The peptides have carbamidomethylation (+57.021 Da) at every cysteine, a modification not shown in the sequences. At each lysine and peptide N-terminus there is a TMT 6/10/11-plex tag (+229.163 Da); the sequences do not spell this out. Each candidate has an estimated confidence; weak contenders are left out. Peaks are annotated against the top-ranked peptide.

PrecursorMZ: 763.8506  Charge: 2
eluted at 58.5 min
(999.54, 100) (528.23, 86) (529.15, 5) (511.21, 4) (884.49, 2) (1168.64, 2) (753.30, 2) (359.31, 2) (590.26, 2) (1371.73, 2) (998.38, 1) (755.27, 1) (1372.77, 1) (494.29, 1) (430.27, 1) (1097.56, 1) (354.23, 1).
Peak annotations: 999.54 b6, 528.23 y4, 529.15 y4 isotope, 511.21 y4-NH3, 884.49 b5, 1168.64 y9, 359.31 b1
Plausible peptides:
1) EACYMDPQQR | almost certain
Modified residues: only the fixed ones | Calculated mass: 1525.6856 Da | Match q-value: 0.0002 | Protein's organism: Paratrimastix pyriformis | Stretches of unproven order: A2-M5, P7-R10

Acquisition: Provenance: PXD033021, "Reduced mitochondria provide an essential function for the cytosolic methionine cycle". Sampled organism(s): Paratrimastix pyriformis. The proteins underwent trypsin digestion. MS instrument: Orbitrap Fusion | fragmentation: CID. Fragment masses are of low resolution, good to about 0.5 m/z.